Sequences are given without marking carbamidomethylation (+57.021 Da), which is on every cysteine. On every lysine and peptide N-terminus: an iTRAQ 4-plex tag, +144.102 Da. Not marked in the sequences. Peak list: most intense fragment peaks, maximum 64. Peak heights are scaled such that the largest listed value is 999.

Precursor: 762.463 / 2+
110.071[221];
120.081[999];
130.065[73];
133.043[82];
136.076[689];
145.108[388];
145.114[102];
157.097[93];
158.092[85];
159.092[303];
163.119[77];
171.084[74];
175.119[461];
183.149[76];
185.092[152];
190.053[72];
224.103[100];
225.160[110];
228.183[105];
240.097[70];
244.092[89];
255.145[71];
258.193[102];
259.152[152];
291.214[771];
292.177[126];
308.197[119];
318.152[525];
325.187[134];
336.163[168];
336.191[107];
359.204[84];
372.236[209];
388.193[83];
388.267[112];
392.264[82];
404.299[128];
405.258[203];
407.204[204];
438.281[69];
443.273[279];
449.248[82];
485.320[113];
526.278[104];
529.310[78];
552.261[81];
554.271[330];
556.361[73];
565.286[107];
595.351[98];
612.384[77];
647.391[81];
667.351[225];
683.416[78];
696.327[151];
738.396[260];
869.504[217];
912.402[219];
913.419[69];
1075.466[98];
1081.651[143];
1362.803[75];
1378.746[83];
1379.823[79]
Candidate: NLAIVWAPNLLR (50%); alternatively NLALVWAPNLLR (50%)
These differ only by I and L, which have the same mass.
Observed mass: 1522.911 Da
Labelled peaks under the best match: 145.11 [cleaved tag], 158.09 [y1-17], 159.09 [imm W], 175.12 [y1], 259.15 [b1], 372.24 [b2], 443.27 [b3], 556.36 [b4], 595.35 [y5-17], 612.38 [y5], 683.42 [y6], 869.50 [y7], 1081.65 [y9]

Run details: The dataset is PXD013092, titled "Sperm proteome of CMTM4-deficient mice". Source organism: Mus musculus. Recorded for this sample: material: sperm; itraq mix: Cmtm4 knockout and wild type. Cleavage enzyme: trypsin. Data were collected on Q Exactive.